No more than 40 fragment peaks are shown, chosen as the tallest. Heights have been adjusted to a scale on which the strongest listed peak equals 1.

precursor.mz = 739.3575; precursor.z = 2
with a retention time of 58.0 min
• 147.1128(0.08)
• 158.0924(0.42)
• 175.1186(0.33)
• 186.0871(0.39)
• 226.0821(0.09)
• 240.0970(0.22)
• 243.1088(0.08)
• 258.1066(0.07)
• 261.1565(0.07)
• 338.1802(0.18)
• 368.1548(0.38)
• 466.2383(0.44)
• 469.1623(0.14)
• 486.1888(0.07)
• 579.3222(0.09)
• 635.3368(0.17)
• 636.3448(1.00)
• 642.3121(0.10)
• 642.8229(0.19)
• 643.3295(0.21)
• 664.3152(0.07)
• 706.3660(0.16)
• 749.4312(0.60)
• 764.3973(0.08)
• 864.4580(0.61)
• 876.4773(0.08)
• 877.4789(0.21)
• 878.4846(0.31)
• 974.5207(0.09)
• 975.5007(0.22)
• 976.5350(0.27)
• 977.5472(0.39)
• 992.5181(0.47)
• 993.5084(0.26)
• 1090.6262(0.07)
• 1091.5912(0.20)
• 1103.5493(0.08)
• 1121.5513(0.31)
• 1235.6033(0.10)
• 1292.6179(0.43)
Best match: NAGNEQDLGIQYR
Reliability: confident
Runners-up: nothing close
Chemical formula: C61H96N20O23
Calculated mass: 1476.6957 Da
Matched intensity: 66%
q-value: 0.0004
Peak identities: y_5 (636.3448), y_7 (864.4580), y_6 (749.4312), y_8 (992.5181), y_3 (466.2383), y_11 (1292.6179), a_2 (158.0924), b_2 (186.0871), y_1 (175.1186), y_9 (1121.5513), y_8-NH3 (975.5007), EQ-H2O internal (240.0970), y_2 (338.1802), b_5-NH3 (469.1623), y_10 (1235.6033), y_8-H2O (974.5207), b_3-NH3 (226.0821), y_4 (579.3222), b_3 (243.1088), y_9-H2O (1103.5493), EQ internal (258.1066), b_5 (486.1888)

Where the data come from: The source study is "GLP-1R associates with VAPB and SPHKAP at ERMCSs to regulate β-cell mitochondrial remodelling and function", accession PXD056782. The sample material stems from Rattus norvegicus. The sample: material: beta cell line (insulinoma cells); extract: anti-FLAG co-immunoprecipitate, on-bead tryptic digest. Protein digestion was performed with trypsin. Run on Q Exactive, fragmented with HCD.